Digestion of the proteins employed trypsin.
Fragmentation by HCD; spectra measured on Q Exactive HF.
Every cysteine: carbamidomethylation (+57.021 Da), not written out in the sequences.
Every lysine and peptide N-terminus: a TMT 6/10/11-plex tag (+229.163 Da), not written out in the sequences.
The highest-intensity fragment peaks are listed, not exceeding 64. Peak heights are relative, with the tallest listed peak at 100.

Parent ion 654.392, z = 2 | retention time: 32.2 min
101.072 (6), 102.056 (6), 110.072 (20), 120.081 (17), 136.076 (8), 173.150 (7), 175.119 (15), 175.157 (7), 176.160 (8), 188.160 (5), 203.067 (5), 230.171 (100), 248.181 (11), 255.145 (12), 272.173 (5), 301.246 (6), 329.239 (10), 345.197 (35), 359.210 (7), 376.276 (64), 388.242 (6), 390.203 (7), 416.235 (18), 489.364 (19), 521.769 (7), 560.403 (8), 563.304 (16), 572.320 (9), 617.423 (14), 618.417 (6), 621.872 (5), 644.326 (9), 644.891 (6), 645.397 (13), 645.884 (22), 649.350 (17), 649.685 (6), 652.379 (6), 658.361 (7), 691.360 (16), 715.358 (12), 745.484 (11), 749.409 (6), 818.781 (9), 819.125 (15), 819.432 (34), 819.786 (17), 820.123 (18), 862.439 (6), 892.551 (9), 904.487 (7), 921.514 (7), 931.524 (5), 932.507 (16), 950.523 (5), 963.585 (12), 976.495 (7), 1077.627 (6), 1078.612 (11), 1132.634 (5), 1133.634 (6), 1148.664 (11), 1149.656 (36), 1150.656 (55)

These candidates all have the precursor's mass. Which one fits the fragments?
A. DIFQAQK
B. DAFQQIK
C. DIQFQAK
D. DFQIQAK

Candidate B.

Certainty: confident, 99%
Peak assignments: 101.072 = Q immonium; 120.081 = F immonium; 230.171 = whole tag; 345.197 = b1; 376.276 = y1; 388.242 = a2; 416.235 = b2; 489.364 = y2; 563.304 = b3; 617.423 = y3; 645.397 = parent-H2O++; 645.884 = parent-NH3++; 691.360 = b4; 745.484 = y4; 819.432 = b5; 892.551 = y5; 932.507 = b6; 963.585 = y6